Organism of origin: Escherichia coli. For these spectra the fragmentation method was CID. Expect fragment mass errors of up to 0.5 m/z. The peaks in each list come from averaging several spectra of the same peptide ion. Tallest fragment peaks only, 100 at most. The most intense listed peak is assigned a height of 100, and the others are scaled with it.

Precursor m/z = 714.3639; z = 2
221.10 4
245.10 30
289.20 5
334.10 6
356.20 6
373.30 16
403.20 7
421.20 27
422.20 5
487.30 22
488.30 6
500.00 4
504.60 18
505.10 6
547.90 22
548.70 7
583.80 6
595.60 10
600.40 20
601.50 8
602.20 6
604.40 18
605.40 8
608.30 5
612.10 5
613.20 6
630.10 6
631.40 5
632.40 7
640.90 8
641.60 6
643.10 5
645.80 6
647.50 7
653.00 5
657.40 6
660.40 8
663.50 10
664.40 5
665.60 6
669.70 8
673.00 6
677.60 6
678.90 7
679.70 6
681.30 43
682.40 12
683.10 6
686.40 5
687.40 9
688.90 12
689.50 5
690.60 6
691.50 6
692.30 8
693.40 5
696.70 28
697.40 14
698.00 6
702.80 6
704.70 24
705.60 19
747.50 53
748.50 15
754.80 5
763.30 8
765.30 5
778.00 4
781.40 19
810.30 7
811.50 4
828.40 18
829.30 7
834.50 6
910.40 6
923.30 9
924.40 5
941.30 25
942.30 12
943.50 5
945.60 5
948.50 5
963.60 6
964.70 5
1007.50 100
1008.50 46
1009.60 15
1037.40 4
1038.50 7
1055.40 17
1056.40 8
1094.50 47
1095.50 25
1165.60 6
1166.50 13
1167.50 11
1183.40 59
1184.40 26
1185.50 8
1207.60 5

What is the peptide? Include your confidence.
#1 GYLSPYFINKPE (99%)

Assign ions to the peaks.
245.10 -> y2 | 373.30 -> y3 | 487.30 -> y4 | 600.40 -> y5 | 747.50 -> y6 | 910.40 -> y7 | 1007.50 -> y8 | 504.60 -> y8^2 | 1094.50 -> y9 | 547.90 -> y9^2 | 1207.60 -> y10 | 604.40 -> y10^2 | 221.10 -> b2 | 334.10 -> b3 | 421.20 -> b4 | 681.30 -> b6 | 828.40 -> b7 | 941.30 -> b8 | 1055.40 -> b9 | 1183.40 -> b10 | 640.90 -> b11^2 | 356.20 -> y3-NH3 | 403.20 -> b4-H2O | 810.30 -> b7-H2O | 1037.40 -> b9-H2O | 1038.50 -> b9-NH3 | 1165.60 -> b10-H2O | 1166.50 -> b10-NH3 | 422.20 -> b4+i | 488.30 -> y4+i | 601.50 -> y5+i | 682.40 -> b6+i | 748.50 -> y6+i | 829.30 -> b7+i | 942.30 -> b8+i | 1008.50 -> y8+i | 1056.40 -> b9+i | 1095.50 -> y9+i | 1167.50 -> b10-NH3+i | 1184.40 -> b10+i

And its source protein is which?
Chaperonin GroEL (groEL, P0A6F5), residues 198 to 209.

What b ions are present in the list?
b2, b3, b4, b6, b7, b8, b9, b10 and b11.

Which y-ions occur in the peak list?
y2, y3, y4, y5, y6, y7, y8, y9 and y10.